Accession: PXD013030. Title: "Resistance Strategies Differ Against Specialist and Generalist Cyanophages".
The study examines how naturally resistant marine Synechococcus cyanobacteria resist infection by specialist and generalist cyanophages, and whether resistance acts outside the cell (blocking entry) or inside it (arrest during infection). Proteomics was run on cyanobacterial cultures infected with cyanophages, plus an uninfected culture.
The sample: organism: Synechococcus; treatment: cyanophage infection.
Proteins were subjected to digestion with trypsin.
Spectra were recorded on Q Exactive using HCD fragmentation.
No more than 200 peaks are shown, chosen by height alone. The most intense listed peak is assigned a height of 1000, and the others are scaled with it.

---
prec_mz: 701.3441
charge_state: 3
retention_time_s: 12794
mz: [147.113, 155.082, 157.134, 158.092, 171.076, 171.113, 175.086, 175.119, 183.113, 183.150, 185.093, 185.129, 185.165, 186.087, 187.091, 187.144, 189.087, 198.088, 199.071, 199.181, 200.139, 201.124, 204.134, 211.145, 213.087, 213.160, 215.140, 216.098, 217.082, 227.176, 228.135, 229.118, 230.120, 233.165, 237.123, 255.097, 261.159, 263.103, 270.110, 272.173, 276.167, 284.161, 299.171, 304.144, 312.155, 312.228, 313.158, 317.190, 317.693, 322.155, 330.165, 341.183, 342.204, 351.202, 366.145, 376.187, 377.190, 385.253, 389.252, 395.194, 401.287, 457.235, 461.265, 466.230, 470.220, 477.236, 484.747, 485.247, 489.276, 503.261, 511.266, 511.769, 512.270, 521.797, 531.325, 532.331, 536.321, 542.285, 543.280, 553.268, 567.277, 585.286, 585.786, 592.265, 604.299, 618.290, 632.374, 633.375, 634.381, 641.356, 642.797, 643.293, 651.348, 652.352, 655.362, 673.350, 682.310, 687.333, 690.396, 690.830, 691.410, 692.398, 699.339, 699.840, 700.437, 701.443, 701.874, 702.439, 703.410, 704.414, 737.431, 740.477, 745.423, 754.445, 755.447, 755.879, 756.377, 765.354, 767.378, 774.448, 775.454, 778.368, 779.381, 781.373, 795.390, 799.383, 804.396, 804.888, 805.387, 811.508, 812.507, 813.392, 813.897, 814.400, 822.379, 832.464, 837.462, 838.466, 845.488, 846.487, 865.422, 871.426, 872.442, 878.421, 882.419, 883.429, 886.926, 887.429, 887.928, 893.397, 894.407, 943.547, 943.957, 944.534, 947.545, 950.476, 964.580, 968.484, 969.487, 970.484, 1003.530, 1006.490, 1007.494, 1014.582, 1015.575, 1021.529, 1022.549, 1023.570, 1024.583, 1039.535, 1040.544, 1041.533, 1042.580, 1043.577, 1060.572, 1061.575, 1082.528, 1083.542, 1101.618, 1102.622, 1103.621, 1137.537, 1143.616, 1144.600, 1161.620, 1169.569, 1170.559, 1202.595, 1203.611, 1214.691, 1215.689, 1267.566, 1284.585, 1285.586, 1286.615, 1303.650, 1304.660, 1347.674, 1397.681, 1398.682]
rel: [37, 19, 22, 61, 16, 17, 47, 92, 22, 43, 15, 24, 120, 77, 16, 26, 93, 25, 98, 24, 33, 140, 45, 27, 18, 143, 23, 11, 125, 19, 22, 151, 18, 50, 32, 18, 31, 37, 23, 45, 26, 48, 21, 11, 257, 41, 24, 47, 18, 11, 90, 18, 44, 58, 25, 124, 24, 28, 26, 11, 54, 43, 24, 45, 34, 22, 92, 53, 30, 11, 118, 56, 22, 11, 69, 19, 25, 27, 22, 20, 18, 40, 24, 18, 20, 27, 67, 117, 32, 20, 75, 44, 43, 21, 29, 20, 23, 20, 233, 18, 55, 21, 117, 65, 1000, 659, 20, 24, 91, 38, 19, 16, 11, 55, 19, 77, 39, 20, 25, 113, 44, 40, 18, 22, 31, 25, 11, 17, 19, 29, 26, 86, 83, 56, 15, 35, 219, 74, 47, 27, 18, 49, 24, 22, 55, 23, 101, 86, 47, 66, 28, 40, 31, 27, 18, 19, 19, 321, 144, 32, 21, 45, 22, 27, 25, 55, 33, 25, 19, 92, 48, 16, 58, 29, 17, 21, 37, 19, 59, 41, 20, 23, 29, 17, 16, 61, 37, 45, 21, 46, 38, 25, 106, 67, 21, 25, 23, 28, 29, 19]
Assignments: 147.113 (y1), 204.134 (y2), 351.202 (y3), 466.230 (y4), 651.348 (y5), 871.426 (y7), 968.484 (y8), 484.747 (y8++), 1082.528 (y9), 1169.569 (y10), 585.286 (y10++), 1284.585 (y11), 642.797 (y11++), 1397.681 (y12), 699.339 (y12++), 755.879 (y13++), 813.392 (y14++), 886.926 (y15++), 217.082 (b2), 330.165 (b3), 477.236 (b4), 592.265 (b5), 950.476 (y8-H2O), 1267.566 (y11-NH3), 690.830 (y12-NH3++), 804.396 (y14-H2O++), 804.888 (y14-NH3++), 878.421 (y15-NH3++), 199.071 (b2-H2O), 312.155 (b3-H2O), 687.333 (b6-H2O), 189.087 (a2), 342.204 (internal-DLL), 376.187 (internal-LFD), 503.261 (internal-PGYK[Carbamidomethyl]), 618.290 (internal-PGYK[Carbamidomethyl]D), 765.354 (internal-PGYK[Carbamidomethyl]DF), 313.158 (b3-H2O 13C), 377.190 (internal-LFD 13C), 485.247 (y8++ 13C), 585.786 (y10++ 13C), 643.293 (y11++ 13C), 652.352 (y5 13C), 699.840 (y12++ 13C), 756.377 (y13++ 13C), 805.387 (y14-NH3++ 13C), 813.897 (y14++ 13C), 814.400 (y14++ 13C2), 887.429 (y15++ 13C), 887.928 (y15++ 13C2), 969.487 (y8 13C), 970.484 (y8 13C2), 1285.586 (y11 13C), 1398.682 (y12 13C)
Proposed sequence: DTLFDLLDSNPGYK[Carbamidomethyl]DFGK, 0.90
Mods: carbamidomethylation on K14; Mass error: +4.8 ppm; Intensity explained: 32%; Bonds covered: 15 of 17; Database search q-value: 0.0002; Precursor neutral mass: 2101.010 Da